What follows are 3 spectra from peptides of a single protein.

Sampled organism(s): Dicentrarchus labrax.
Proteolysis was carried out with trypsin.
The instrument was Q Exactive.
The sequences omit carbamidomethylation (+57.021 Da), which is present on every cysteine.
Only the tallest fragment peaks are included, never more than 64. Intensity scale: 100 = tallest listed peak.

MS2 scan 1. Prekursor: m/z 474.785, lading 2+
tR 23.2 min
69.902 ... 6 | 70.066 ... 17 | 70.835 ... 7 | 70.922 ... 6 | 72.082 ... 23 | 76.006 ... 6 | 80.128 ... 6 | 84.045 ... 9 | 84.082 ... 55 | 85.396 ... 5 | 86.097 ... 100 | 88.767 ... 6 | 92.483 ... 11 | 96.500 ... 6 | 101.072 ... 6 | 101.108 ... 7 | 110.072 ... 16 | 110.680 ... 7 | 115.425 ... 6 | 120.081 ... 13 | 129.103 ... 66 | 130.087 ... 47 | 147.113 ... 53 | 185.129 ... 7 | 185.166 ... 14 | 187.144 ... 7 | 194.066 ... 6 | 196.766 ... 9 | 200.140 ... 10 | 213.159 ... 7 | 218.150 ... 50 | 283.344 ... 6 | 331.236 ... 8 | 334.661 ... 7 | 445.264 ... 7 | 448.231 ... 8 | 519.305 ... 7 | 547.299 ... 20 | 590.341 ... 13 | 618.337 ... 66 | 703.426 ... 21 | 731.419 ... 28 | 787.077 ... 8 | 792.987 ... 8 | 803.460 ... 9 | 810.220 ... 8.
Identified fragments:
86.10,immonium L/I
129.10,y1-H2O
618.34,b6
84.08,immonium K-NH3
147.11,y1
218.15,y2
130.09,y1-NH3
731.42,b7
72.08,immonium V
703.43,a7
547.30,b5
590.34,a6
200.14,y2-H2O
448.23,b4
331.24,y3
519.31,a5
185.13,AL internal
101.11,immonium K
Assignment: RAYGVALAK
Match probability: 0.99
Other candidates: none

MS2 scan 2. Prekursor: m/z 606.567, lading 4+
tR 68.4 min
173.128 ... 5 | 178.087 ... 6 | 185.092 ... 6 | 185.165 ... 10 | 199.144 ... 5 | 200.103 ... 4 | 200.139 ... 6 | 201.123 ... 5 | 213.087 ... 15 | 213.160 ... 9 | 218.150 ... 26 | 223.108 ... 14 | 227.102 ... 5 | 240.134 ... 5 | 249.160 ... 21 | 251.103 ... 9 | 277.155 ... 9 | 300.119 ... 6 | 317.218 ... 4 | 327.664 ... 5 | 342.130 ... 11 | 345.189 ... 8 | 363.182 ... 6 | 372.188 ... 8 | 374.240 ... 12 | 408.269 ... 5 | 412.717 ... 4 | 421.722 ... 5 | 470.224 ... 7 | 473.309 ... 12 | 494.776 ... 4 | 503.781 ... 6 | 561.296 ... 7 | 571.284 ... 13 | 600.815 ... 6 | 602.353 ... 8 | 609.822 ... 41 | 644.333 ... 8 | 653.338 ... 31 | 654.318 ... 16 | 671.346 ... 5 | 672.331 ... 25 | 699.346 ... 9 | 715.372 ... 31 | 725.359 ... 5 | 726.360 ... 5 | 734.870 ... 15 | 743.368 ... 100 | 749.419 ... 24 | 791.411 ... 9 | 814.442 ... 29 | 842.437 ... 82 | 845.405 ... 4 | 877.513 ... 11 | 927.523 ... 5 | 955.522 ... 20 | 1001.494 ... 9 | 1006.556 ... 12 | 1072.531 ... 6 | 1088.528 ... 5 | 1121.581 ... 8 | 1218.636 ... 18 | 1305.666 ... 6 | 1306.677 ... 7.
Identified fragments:
743.37,b7
842.44,b8
609.82,y11 2+
715.37,a7
653.34,y12 2+
814.44,a8
218.15,y2
672.33,b6
749.42,y7
249.16,LY-CO internal
955.52,b9
1218.64,y11
654.32,b6-H2O
734.87,y13 2+
213.09,PD internal
223.11,YS-CO internal
571.28,b5
473.31,y5
374.24,y4
1006.56,y9
877.51,y8
342.13,PDE internal
185.17,VL-CO internal
277.16,LY internal
251.10,YS internal
791.41,y14 2+
213.16,VL internal
372.19,b7 2+
345.19,b3
644.33,y12-H2O 2+
602.35,y6
1121.58,y10
470.22,PDEK internal
1306.68,y12 M+1
561.30,y10 2+
185.09,SP internal
1305.67,y12
503.78,y9 2+
600.82,y11-H2O 2+
300.12,SPD internal
200.14,y2-H2O
363.18,b7-H2O 2+
421.72,b8 2+
201.12,y2-NH3
327.66,b6-H2O 2+
927.52,a9
726.36,y13-NH3 2+
725.36,b7-H2O
227.10,PE internal
494.78,y9-H2O 2+
317.22,y3
412.72,b8-H2O 2+
Assignment: TSRPETAVLYSPDEKFEVGVAK
Match probability: 0.99
Other candidates: none

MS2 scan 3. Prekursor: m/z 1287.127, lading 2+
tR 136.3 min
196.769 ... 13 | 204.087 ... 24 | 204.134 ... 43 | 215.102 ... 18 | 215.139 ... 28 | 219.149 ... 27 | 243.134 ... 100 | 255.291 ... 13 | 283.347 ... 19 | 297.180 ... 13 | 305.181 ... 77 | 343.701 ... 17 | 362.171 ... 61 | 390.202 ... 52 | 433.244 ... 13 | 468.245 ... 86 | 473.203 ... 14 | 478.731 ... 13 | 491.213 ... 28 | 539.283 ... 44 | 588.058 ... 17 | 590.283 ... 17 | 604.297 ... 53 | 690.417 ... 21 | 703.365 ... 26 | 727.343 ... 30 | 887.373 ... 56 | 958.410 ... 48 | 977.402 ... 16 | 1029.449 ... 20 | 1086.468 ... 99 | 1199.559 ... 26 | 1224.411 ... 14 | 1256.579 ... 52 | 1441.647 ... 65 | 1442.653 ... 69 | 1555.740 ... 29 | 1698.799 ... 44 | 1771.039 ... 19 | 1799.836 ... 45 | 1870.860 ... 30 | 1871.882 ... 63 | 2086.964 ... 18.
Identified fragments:
243.13,b2
1086.47,y11
468.25,y4
305.18,y3
1442.65,y15 M+1
1441.65,y15
362.17,FVD internal
887.37,y8
604.30,b5
390.20,b3
1256.58,y13
958.41,y9
1799.84,y19
539.28,y5
1698.80,y18
204.13,y2
1870.86,y20
727.34,y7
491.21,EFVD internal
215.14,a2
1199.56,y12
703.37,b6
1029.45,y10
215.10,VD internal
Assignment: LEFVDVATGSLGQGLGAACGMAYTGK
Match probability: 0.99
Other candidates: none

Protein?
Transketolase (tktb, A0A8C4HB22).

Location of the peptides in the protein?
LEFVDVATGSLGQGLGAACGMAYTGK (115-140), RAYGVALAK (323-331), TSRPETAVLYSPDEKFEVGVAK (476-497).

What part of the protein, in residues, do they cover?
Covered: 57 of 629 residues = 9%.